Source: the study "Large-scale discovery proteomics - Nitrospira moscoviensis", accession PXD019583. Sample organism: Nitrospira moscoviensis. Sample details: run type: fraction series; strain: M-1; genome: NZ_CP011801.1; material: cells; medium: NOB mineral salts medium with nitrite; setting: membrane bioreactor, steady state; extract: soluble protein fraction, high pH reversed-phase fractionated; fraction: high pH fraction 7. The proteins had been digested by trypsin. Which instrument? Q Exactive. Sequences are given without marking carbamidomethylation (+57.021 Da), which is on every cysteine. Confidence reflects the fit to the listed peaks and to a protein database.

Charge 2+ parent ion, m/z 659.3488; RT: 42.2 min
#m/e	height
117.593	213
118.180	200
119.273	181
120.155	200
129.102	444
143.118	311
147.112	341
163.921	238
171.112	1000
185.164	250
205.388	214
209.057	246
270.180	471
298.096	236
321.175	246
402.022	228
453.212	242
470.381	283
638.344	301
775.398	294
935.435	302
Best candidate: VAVLCHGFLSSK (almost certain, 99%)
Modified residues: only the fixed ones; Formula: C59H96N16O16S; Calculated monoisotopic mass: 1316.6911 Da; Intensity explained: 61%; Backbone bonds with an ion: 7 of 11; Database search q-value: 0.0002; Source protein: Peptidase S9 prolyl oligopeptidase catalytic domain-containing protein (NITMOv2_1083, A0A0K2G9I1)
Assigned peaks: 171.112 (b2), 270.180 (b3), 129.102 (y1-H2O), 147.112 (y1), 143.118 (a2), 935.435 (y8), 638.344 (y6), 775.398 (y7), 321.175 (y3), 298.096 (internal CH)